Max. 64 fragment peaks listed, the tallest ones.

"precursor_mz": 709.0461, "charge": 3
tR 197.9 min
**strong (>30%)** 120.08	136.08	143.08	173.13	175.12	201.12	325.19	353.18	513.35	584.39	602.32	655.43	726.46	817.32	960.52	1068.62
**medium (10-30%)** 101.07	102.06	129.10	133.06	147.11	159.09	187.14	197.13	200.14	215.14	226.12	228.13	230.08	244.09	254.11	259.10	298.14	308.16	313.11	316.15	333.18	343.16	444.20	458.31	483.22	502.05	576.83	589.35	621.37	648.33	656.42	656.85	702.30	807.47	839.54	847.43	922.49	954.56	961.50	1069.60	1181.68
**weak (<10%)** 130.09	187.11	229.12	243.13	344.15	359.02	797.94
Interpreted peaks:
  726.46 y7+
  201.12 b2+
  513.35 y4+
  175.12 y1+
  655.43 y6+
  584.39 y5+
  173.13 a2+
  1068.62 y10+
  839.54 y8+
  298.14 b3-H2O+
  101.07 immonium Q
  1181.68 y11+
  954.56 y9+
  102.06 immonium E
  259.10 internal SGN
  200.14 y3-NH3++
  343.16 internal IND
  444.20 b4+
  702.30 b7+
  316.15 b3+
  797.94 y15++
Proposed sequence: LSDQSGNIEINDIAAAPLKR
Conf.: 0.99
Modified residues: none
Calculated mass: 2124.1175 Da
Mass error: -0.5 ppm
Intensity explained: 43%
Bond coverage: 14 of 19
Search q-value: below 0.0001
Order not fixed by the main ion series: L1-S2, G6-N7, I8-E9, P17-K19

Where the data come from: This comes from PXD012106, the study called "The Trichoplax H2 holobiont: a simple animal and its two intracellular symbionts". The biological source of the sample is Trichoplax sp. H2. Conditions of this sample: material: whole animals. Digestion was done with trypsin. Mass spectrometer: Q Exactive. Fragmentation method: HCD.